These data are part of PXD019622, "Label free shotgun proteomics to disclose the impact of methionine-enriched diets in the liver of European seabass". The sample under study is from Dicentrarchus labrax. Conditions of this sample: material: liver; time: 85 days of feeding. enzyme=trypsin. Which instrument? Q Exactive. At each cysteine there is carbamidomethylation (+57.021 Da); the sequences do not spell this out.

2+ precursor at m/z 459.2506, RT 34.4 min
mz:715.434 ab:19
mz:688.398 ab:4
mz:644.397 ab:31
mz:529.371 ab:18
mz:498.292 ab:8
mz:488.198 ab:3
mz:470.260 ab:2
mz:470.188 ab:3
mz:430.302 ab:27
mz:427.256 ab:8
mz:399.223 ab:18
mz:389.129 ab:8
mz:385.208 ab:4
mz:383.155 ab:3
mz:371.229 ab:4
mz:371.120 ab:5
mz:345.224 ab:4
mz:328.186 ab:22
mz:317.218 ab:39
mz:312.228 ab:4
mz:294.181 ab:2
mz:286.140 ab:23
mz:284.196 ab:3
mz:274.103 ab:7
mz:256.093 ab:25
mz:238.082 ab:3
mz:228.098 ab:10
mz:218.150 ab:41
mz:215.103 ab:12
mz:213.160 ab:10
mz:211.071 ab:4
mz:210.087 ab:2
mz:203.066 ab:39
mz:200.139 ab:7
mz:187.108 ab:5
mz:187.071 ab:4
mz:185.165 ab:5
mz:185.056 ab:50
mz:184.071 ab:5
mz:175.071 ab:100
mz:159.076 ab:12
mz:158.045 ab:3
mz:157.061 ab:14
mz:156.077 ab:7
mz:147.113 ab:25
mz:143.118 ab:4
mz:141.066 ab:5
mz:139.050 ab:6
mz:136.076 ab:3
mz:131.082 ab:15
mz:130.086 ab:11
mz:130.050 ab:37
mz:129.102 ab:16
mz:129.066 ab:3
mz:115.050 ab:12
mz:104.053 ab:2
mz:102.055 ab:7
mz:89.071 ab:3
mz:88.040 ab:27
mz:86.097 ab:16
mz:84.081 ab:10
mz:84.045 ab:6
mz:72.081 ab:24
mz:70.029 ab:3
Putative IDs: {"DSADVIVAK": 0.99}
Chemical formula: C39H68N10O15 | Error: +0.1 ppm | Matched intensity: 81% | Backbone bonds with an ion: 7 of 8 | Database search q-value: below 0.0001
Assignments:
mz:715.434 ab:19 y7+
mz:688.398 ab:4 unassigned
mz:644.397 ab:31 y6+
mz:529.371 ab:18 y5+
mz:498.292 ab:8 unassigned
mz:488.198 ab:3 b5+
mz:470.260 ab:2 unassigned
mz:470.188 ab:3 b5-H2O+
mz:430.302 ab:27 y4+
mz:427.256 ab:8 DVIV internal
mz:399.223 ab:18 ADVI internal
mz:389.129 ab:8 b4+
mz:385.208 ab:4 unassigned
mz:383.155 ab:3 unassigned
mz:371.229 ab:4 unassigned
mz:371.120 ab:5 b4-H2O+
mz:345.224 ab:4 unassigned
mz:328.186 ab:22 DVI internal
mz:317.218 ab:39 y3+
mz:312.228 ab:4 VIV internal
mz:294.181 ab:2 unassigned
mz:286.140 ab:23 ADV internal
mz:284.196 ab:3 IVA internal
mz:274.103 ab:7 b3+
mz:256.093 ab:25 b3-H2O+
mz:238.082 ab:3 unassigned
mz:228.098 ab:10 unassigned
mz:218.150 ab:41 y2+
mz:215.103 ab:12 DV internal
mz:213.160 ab:10 VI internal
mz:211.071 ab:4 unassigned
mz:210.087 ab:2 unassigned
mz:203.066 ab:39 b2+
mz:200.139 ab:7 y2-H2O+
mz:187.108 ab:5 DV-CO internal
mz:187.071 ab:4 AD internal
mz:185.165 ab:5 VI-CO internal
mz:185.056 ab:50 b2-H2O+
mz:184.071 ab:5 unassigned
mz:175.071 ab:100 a2+
mz:159.076 ab:12 SA internal
mz:158.045 ab:3 unassigned
mz:157.061 ab:14 unassigned
mz:156.077 ab:7 unassigned
mz:147.113 ab:25 y1+
mz:143.118 ab:4 unassigned
mz:141.066 ab:5 SA-H2O internal
mz:139.050 ab:6 unassigned
mz:136.076 ab:3 unassigned
mz:131.082 ab:15 SA-CO internal
mz:130.086 ab:11 y1-NH3+
mz:130.050 ab:37 unassigned
mz:129.102 ab:16 y1-H2O+
mz:129.066 ab:3 unassigned
mz:115.050 ab:12 unassigned
mz:104.053 ab:2 unassigned
mz:102.055 ab:7 unassigned
mz:89.071 ab:3 unassigned
mz:88.040 ab:27 a1+
mz:86.097 ab:16 immonium L/I
mz:84.081 ab:10 immonium K-NH3
mz:84.045 ab:6 unassigned
mz:72.081 ab:24 immonium V
mz:70.029 ab:3 unassigned